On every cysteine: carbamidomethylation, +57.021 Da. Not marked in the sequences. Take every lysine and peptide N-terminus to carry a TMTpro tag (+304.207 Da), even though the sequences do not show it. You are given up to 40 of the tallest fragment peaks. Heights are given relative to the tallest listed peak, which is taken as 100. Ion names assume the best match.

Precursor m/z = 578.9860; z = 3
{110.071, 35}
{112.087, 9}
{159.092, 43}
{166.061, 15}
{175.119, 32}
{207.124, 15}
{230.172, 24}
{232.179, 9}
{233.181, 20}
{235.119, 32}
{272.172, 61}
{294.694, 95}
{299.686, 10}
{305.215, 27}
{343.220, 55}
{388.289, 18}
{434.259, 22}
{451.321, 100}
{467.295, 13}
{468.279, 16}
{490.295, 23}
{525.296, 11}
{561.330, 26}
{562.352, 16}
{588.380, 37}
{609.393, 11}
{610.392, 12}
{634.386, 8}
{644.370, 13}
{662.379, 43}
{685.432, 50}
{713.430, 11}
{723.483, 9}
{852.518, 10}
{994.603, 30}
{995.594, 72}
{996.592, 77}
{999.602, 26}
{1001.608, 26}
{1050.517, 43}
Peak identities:
451.32,y1
588.38,y2
294.69,y2++
685.43,y3
343.22,y3++
490.30,b2
561.33,b3
662.38,b4
1050.52,b7
644.37,b4-H2O
634.39,a4
207.12,internal PH-CO
235.12,internal PH
110.07,imm(H)
159.09,imm(W)
305.22,tag ion
Best candidate: GQATWSDPHK
Probability: 99%
Close rivals: -
Mods: only the fixed ones | Calculated mass: 1733.9346 Da | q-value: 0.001 | Species: Homo sapiens

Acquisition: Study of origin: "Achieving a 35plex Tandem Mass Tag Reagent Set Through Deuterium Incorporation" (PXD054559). organism=Homo sapiens. Experimental condition: material: cells. Digested with trypsin. Dissociation method: HCD.